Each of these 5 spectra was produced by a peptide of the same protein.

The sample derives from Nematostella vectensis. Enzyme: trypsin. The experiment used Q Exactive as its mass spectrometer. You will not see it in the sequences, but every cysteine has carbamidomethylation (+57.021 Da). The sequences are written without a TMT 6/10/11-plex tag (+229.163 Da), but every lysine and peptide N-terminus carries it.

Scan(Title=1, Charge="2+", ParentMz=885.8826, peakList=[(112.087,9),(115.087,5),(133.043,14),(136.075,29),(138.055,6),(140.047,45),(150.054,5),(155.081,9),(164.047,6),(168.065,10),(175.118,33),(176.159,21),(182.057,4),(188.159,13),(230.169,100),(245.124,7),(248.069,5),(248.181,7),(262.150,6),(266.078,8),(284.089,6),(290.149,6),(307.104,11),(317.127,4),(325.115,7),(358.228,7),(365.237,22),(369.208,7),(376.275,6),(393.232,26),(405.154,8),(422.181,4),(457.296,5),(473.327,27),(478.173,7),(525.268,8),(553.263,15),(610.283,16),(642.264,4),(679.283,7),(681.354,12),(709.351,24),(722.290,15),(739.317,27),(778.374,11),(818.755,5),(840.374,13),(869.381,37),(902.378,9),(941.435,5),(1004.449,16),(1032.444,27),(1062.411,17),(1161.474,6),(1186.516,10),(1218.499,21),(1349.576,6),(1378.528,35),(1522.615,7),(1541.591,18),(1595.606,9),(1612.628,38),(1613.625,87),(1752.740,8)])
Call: YCGVCYPGYCSR (prob. 0.99)
Labelled peaks:
* 112.09 = imm(R-NH3)
* 133.04 = imm(C(cam))
* 136.08 = imm(Y)
* 155.08 = internal PG
* 175.12 = y1
* 230.17 = intact tag
* 245.12 = y2-NH3
* 248.07 = internal CS
* 262.15 = y2
* 317.13 = internal CGV
* 365.24 = a1
* 393.23 = b1
* 405.15 = y3-NH3
* 422.18 = y3
* 478.17 = internal CYPG
* 525.27 = a2
* 553.26 = b2
* 610.28 = b3
* 642.26 = y5
* 681.35 = a4
* 709.35 = b4
* 722.29 = y6-NH3
* 739.32 = y6
* 869.38 = b5
* 902.38 = y7
* 1004.45 = a6
* 1032.44 = b6
* 1062.41 = y8
* 1161.47 = y9
* 1186.52 = b8
* 1218.50 = y10
* 1349.58 = b9
* 1378.53 = y11

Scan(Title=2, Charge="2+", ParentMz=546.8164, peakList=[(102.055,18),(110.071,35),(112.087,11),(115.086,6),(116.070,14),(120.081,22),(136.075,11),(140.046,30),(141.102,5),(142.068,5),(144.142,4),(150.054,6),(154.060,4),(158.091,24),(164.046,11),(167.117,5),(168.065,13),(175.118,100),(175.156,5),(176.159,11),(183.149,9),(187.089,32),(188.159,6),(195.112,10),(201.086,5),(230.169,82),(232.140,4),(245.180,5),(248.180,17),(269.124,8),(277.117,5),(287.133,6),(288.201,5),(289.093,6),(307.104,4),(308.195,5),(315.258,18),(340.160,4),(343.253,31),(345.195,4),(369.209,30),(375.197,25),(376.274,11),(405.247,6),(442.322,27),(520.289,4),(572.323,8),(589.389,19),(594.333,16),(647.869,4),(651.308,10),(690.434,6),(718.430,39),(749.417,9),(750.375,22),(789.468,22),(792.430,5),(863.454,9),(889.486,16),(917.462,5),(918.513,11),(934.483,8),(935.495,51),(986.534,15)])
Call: IVFEAER (prob. 0.99)
Labelled peaks:
* 102.06 = imm(E)
* 112.09 = imm(R-NH3)
* 120.08 = imm(F)
* 158.09 = y1-NH3
* 175.12 = y1
* 230.17 = intact tag
* 287.13 = y2-NH3
* 315.26 = a1
* 343.25 = b1
* 375.20 = y3
* 442.32 = b2
* 589.39 = b3
* 651.31 = y5
* 690.43 = a4
* 718.43 = b4
* 750.38 = y6
* 789.47 = b5
* 918.51 = b6

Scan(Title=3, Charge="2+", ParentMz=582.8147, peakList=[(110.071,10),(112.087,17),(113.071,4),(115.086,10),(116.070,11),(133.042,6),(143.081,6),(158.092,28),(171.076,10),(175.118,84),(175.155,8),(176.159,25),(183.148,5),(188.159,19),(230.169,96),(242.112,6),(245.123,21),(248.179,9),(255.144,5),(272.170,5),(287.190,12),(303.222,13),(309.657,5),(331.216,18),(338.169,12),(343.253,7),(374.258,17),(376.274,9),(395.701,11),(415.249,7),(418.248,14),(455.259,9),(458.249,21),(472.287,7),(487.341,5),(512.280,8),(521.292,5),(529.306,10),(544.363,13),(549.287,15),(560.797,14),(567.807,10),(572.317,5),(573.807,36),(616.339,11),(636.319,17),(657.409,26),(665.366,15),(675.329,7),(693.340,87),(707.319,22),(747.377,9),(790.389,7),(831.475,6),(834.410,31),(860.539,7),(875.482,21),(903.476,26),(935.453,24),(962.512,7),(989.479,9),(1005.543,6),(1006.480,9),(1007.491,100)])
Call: TSMSGPLSR (prob. 0.99)
Labelled peaks:
* 112.09 = imm(R-NH3)
* 158.09 = y1-NH3
* 175.12 = y1
* 230.17 = intact tag
* 242.11 = internal SGP
* 245.12 = y2-NH3
* 303.22 = a1
* 331.22 = b1
* 418.25 = b2
* 455.26 = y4-NH3
* 472.29 = y4
* 512.28 = y5-NH3
* 521.29 = a3
* 529.31 = y5
* 549.29 = b3
* 573.81 = prec-H2O++
* 616.34 = y6
* 636.32 = b4
* 675.33 = b5-H2O
* 693.34 = b5
* 747.38 = y7
* 790.39 = b6
* 834.41 = y8
* 875.48 = a7
* 903.48 = b7

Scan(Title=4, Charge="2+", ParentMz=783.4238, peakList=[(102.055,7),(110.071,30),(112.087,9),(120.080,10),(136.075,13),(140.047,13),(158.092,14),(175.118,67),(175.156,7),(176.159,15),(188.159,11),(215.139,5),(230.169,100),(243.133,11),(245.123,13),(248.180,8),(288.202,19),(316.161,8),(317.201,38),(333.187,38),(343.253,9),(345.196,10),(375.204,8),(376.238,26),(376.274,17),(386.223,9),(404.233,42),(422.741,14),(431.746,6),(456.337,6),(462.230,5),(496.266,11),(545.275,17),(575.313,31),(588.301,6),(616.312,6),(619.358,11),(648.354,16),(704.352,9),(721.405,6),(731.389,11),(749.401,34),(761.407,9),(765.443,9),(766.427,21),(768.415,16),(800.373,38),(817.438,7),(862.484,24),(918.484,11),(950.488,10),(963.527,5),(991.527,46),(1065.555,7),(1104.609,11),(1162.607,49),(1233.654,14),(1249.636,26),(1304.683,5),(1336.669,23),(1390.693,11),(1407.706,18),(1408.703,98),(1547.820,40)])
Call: SSPFTIEIEASR (prob. 0.99)
Labelled peaks:
* 102.06 = imm(E)
* 112.09 = imm(R-NH3)
* 120.08 = imm(F)
* 158.09 = y1-NH3
* 175.12 = y1
* 215.14 = internal TI
* 230.17 = intact tag
* 243.13 = internal IE
* 245.12 = y2-NH3
* 316.16 = y3-NH3
* 317.20 = b1
* 333.19 = y3
* 376.24 = a2
* 386.22 = b2-H2O
* 404.23 = b2
* 462.23 = y4
* 575.31 = y5
* 588.30 = internal PFTIE
* 616.31 = y11-H2O++
* 648.35 = b4
* 704.35 = y6
* 721.41 = a5
* 731.39 = b5-H2O
* 749.40 = b5
* 817.44 = y7
* 862.48 = b6
* 918.48 = y8
* 963.53 = a7
* 991.53 = b7
* 1065.56 = y9
* 1104.61 = b8
* 1162.61 = y10
* 1233.65 = b9
* 1249.64 = y11
* 1304.68 = b10

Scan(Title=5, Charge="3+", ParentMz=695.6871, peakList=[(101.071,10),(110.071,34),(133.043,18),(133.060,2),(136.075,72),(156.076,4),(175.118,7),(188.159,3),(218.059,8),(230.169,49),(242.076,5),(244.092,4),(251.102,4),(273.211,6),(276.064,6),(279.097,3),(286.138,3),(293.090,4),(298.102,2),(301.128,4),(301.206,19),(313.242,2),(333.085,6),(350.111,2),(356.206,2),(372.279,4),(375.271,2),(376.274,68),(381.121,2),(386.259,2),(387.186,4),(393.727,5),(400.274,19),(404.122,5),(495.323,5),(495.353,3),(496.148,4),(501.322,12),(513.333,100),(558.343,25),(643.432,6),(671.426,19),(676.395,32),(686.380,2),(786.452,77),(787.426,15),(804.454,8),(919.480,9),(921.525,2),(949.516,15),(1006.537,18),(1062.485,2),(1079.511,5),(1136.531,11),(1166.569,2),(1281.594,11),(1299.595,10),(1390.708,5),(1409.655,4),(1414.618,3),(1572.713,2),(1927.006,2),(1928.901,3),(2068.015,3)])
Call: AVTGLDYGCDQYHK (prob. 0.99)
Labelled peaks:
* 101.07 = imm(Q)
* 110.07 = imm(H)
* 133.04 = imm(C(cam))
* 136.08 = imm(Y)
* 218.06 = internal GC
* 230.17 = intact tag
* 244.09 = internal DQ
* 251.10 = internal DY-CO
* 273.21 = a1
* 276.06 = internal CD
* 279.10 = internal DY
* 286.14 = internal GLD
* 301.13 = internal YH
* 301.21 = b1
* 333.09 = internal GCD
* 372.28 = a2
* 376.27 = y1
* 381.12 = internal YGC
* 387.19 = internal TGLD
* 400.27 = b2
* 404.12 = internal CDQ
* 495.32 = y2-H2O
* 496.15 = internal DYGC
* 501.32 = b3
* 513.33 = y2
* 558.34 = b4
* 643.43 = a5
* 671.43 = b5
* 676.40 = y3
* 786.45 = b6
* 787.43 = y4-NH3
* 804.45 = y4
* 919.48 = y5
* 921.53 = a7
* 949.52 = b7
* 1006.54 = b8
* 1062.49 = y6-NH3
* 1079.51 = y6
* 1136.53 = y7
* 1166.57 = b9
* 1281.59 = b10
* 1299.60 = y8
* 1409.66 = b11
* 1414.62 = y9
* 1572.71 = b12

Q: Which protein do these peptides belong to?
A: MAM and LDL-receptor class A domain-containing protein (NEMVEDRAFT_v1g239043, A7RL31).